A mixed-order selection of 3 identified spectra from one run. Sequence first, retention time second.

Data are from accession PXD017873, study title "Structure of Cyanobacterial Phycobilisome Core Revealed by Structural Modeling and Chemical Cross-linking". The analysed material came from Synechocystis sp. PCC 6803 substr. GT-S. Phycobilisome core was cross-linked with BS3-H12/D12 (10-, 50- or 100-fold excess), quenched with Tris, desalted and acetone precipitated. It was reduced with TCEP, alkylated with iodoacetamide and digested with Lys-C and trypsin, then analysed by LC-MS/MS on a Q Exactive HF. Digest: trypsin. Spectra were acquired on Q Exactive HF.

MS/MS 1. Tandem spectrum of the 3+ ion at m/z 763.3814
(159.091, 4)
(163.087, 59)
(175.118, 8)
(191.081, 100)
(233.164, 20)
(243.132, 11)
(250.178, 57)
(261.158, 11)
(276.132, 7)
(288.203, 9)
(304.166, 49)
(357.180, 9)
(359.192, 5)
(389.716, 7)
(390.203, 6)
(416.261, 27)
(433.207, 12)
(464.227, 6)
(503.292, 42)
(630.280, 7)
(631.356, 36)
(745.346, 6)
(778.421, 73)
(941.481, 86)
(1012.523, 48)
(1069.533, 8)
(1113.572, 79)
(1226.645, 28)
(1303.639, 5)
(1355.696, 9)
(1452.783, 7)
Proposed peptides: {"[Carbamyl]-FLEGSELNELTAYFQSGALR": "fairly high, 90%"}
Peaks accounted for:
(159.091, 4) (?)
(163.087, 59) (a1)
(175.118, 8) (y1)
(191.081, 100) (b1)
(233.164, 20) (?)
(243.132, 11) (internal LE)
(250.178, 57) (?)
(261.158, 11) (?)
(276.132, 7) (internal FQ)
(288.203, 9) (y2)
(304.166, 49) (b2)
(357.180, 9) (?)
(359.192, 5) (?)
(389.716, 7) (y7^2)
(390.203, 6) (?)
(416.261, 27) (y4)
(433.207, 12) (b3)
(464.227, 6) (?)
(503.292, 42) (y5)
(630.280, 7) (?)
(631.356, 36) (y6)
(745.346, 6) (?)
(778.421, 73) (y7)
(941.481, 86) (y8)
(1012.523, 48) (y9)
(1069.533, 8) (?)
(1113.572, 79) (y10)
(1226.645, 28) (y11)
(1303.639, 5) (?)
(1355.696, 9) (y12)
(1452.783, 7) (?)
Retention time: 98.1 min

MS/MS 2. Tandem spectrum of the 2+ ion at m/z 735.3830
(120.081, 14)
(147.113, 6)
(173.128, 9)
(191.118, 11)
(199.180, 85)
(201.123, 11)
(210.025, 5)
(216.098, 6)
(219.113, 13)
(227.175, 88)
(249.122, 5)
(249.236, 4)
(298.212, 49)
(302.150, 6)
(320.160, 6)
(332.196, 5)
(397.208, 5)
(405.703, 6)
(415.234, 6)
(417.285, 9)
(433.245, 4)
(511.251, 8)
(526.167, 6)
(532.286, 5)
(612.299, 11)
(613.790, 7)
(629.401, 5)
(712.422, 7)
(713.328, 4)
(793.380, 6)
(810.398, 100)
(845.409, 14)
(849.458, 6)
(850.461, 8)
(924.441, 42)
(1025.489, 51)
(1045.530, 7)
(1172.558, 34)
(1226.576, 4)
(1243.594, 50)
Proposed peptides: {"LLAFTNPTTNSYK": "high, 99%"}
Peaks accounted for:
(120.081, 14) (F immonium)
(147.113, 6) (y1)
(173.128, 9) (?)
(191.118, 11) (internal AF-28)
(199.180, 85) (a2)
(201.123, 11) (?)
(210.025, 5) (?)
(216.098, 6) (internal TN)
(219.113, 13) (internal AF)
(227.175, 88) (b2)
(249.122, 5) (internal FT)
(249.236, 4) (?)
(298.212, 49) (b3)
(302.150, 6) (internal AFT-18)
(320.160, 6) (internal AFT)
(332.196, 5) (internal LAF)
(397.208, 5) (y3)
(405.703, 6) (y7^2)
(415.234, 6) (?)
(417.285, 9) (?)
(433.245, 4) (internal LAFT)
(511.251, 8) (y4)
(526.167, 6) (?)
(532.286, 5) (?)
(612.299, 11) (y5)
(613.790, 7) (y11-17^2)
(629.401, 5) (?)
(712.422, 7) (?)
(713.328, 4) (?)
(793.380, 6) (?)
(810.398, 100) (y7)
(845.409, 14) (?)
(849.458, 6) (?)
(850.461, 8) (?)
(924.441, 42) (y8)
(1025.489, 51) (y9)
(1045.530, 7) (?)
(1172.558, 34) (y10)
(1226.576, 4) (y11-17)
(1243.594, 50) (y11)
Retention time: 49.5 min

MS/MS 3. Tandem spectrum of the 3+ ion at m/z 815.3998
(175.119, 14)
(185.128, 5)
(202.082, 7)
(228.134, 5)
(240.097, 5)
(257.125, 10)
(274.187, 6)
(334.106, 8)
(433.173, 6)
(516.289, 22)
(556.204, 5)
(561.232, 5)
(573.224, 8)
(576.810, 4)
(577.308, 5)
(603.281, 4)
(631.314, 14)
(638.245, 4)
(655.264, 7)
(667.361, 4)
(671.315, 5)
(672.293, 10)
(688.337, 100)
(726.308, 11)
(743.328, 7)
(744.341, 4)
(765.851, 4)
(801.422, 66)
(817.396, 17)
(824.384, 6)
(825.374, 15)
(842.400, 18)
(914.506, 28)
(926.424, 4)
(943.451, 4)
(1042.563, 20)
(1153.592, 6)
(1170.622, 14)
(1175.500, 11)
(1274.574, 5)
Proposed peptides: {"NSAGNEVAVTCEVQQLLGDNQVR": "high, 99%"}
Peaks accounted for:
(175.119, 14) (y1)
(185.128, 5) (?)
(202.082, 7) (b2)
(228.134, 5) (internal VQ)
(240.097, 5) (?)
(257.125, 10) (internal QQ)
(274.187, 6) (y2)
(334.106, 8) (internal TCE)
(433.173, 6) (internal VTCE)
(516.289, 22) (y4)
(556.204, 5) (b6-17)
(561.232, 5) (?)
(573.224, 8) (b6)
(576.810, 4) (y10-18^2)
(577.308, 5) (y10-18^2 isotope)
(603.281, 4) (?)
(631.314, 14) (y5)
(638.245, 4) (?)
(655.264, 7) (b7-17)
(667.361, 4) (?)
(671.315, 5) (y6-17)
(672.293, 10) (b7)
(688.337, 100) (y6)
(726.308, 11) (b8-17)
(743.328, 7) (b8)
(744.341, 4) (?)
(765.851, 4) (?)
(801.422, 66) (y7)
(817.396, 17) (?)
(824.384, 6) (b9-18)
(825.374, 15) (b9-17)
(842.400, 18) (b9)
(914.506, 28) (y8)
(926.424, 4) (b10-17)
(943.451, 4) (b10)
(1042.563, 20) (y9)
(1153.592, 6) (y10-17)
(1170.622, 14) (y10)
(1175.500, 11) (b12)
(1274.574, 5) (b13)
Retention time: 70.4 min